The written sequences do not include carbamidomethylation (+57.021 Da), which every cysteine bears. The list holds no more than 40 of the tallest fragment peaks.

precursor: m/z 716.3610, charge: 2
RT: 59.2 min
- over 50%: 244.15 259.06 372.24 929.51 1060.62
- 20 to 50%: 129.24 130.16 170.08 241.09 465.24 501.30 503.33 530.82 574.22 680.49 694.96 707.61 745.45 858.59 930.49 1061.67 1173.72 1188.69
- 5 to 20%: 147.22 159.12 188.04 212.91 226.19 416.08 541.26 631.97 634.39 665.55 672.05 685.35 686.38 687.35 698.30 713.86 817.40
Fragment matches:
129.24 y1-H2O
130.16 y1-NH3
147.22 y1
170.08 b2-H2O
188.04 b2
226.19 y2-H2O
241.09 b3-H2O
244.15 y2
259.06 b3
372.24 b4
465.24 y8(2+)
501.30 y4
503.33 b5
574.22 b6
707.61 p-H2O(2+)
745.45 y6
858.59 y7
929.51 y8
930.49 y8 isotope
1060.62 y9
1061.67 y9 isotope
1173.72 y10
1188.69 b11
Putative peptide: [Carbamyl]-GSALMALEDKEPK [0.85]; none of these [0.15]
Modified residues: carbamylation on the N-terminus
Chemical formula: C60H102N16O22S
Calculated monoisotopic mass: 1430.7075 Da
Error: -0.1 ppm
Matched intensity: 75%
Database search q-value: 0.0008
Protein: Elongation factor Tu (tuf, A0AAX3WDS1)
Protein positions: 173-185
Order not shown by the fragments: G1-S2, E8-D9, K10-E11

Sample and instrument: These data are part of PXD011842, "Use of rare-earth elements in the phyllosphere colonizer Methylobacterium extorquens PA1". The sample was prepared from Methylorubrum extorquens PA1. Conditions of this sample: strain: PA1; material: bacterial cells. Digestion enzyme: trypsin. The mass spectrometer used was Orbitrap Fusion, with HCD as the fragmentation method. Expect fragment mass errors of up to 0.5 m/z.